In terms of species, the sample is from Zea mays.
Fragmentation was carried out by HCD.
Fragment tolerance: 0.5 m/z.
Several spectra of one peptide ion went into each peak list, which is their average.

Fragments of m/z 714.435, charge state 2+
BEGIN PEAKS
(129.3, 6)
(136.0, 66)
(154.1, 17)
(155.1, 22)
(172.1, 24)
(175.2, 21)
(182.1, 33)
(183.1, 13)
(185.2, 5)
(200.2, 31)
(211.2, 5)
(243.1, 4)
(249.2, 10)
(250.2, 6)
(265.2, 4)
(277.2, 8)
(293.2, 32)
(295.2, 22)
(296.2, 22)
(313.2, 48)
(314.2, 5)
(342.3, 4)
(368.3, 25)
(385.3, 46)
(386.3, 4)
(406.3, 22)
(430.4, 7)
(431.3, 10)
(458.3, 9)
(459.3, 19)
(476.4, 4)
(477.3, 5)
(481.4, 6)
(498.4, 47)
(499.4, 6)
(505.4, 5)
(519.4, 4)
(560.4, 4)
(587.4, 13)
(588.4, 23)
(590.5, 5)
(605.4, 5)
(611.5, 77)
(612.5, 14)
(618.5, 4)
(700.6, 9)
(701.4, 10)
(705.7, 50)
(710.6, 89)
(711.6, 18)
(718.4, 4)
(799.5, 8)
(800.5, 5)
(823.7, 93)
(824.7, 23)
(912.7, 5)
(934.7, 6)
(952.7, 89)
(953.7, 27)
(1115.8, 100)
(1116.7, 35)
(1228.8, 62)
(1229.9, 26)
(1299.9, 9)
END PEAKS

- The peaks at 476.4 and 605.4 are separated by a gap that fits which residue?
  A difference of 129.0 is observed; it matches glutamate (E), residue mass 129.0.

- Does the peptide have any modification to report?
  No, nothing to report.

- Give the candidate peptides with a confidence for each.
  QALYELVILPLR
Reliability: 99%
Lower-ranked matches: -

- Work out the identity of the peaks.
  175.2	y1
385.3	y3
498.4	y4
611.5	y5
710.6	y6
823.7	y7
952.7	y8
1115.8	y9
1228.8	y10
1299.9	y11
200.2	b2
313.2	b3
476.4	b4
605.4	b5
718.4	b6
368.3	y3-17
481.4	y4-17
934.7	y8-18
182.1	b2-18
295.2	b3-18
296.2	b3-17
458.3	b4-18
459.3	b4-17
587.4	b5-18
588.4	b5-17
700.6	b6-18
701.4	b6-17
799.5	b7-18
912.7	b8-18
172.1	a2
705.7	p-18^2
136.0	Y immonium
386.3	y3 13C
499.4	y4 13C
612.5	y5 13C
711.6	y6 13C
824.7	y7 13C
953.7	y8 13C
1116.7	y9 13C
1229.9	y10 13C

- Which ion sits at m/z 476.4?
  m/z 476.4 is b4: the first 4 residues (QALY), charge 1+.